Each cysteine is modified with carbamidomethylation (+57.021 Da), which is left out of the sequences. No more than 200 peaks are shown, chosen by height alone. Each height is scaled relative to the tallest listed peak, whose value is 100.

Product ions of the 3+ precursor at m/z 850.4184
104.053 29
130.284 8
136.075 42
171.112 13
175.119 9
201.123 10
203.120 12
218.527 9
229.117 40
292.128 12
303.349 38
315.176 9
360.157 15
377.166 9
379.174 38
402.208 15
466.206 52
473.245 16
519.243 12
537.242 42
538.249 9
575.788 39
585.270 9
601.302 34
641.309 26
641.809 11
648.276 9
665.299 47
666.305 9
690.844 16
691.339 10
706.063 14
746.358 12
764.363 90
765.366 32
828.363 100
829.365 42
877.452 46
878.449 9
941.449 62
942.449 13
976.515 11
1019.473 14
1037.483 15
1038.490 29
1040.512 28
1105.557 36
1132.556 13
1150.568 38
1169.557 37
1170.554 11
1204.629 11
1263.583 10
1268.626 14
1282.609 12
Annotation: 175.119 (y1); 379.174 (y3); 466.206 (y4); 537.242 (y5); 665.299 (y6); 828.363 (y7); 941.449 (y8); 1040.512 (y9); 1169.557 (y10); 1268.626 (y11); 171.112 (b2); 746.358 (b8); 1037.483 (b11); 1150.568 (b12); 315.176 (y3-CH4SO); 402.208 (y4-CH4SO); 473.245 (y5-CH4SO); 601.302 (y6-CH4SO); 648.276 (y6-NH3); 764.363 (y7-CH4SO); 877.452 (y8-CH4SO); 976.515 (y9-CH4SO); 1105.557 (y10-CH4SO); 1204.629 (y11-CH4SO); 1019.473 (b11-H2O); 1132.556 (b12-H2O); 201.123 (internal VE-CO); 229.117 (internal VE); 292.128 (internal YQ); 360.157 (internal MVE); 104.053 (M immonium); 136.075 (Y immonium); 538.249 (y5 isotope); 666.305 (y6 isotope); 765.366 (y7-CH4SO isotope); 829.365 (y7 isotope); 878.449 (y8-CH4SO isotope); 942.449 (y8 isotope); 1170.554 (y10 isotope)
Best match: VATATSSQGYALMVEVLYQASGM(+15.99)R
Posterior probability: 99%
Other contenders: none close
Molecular formula: C109H177N29O37S2
Monoisotopic mass: 2548.2302 Da
Precursor mass error: +1.3 ppm
Intensity explained: 80%
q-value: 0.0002
Source protein: Pyruvate synthase subunit PorA (NAMH_0242, B9L7Q8)
Position in protein: 82-105
Neutral mass: 2548.233 Da
Stretches of unproven order: V1-A2, T3-Q8, G9-A11, G22-M23

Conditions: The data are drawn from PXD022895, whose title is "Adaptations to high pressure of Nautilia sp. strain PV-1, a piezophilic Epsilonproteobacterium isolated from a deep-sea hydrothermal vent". Taxon: Nautilia sp. PV-1. The sample: strain: PV-1; material: cells; genome: NZ_CP026530. Proteolysis: trypsin. Measured on Q Exactive HF.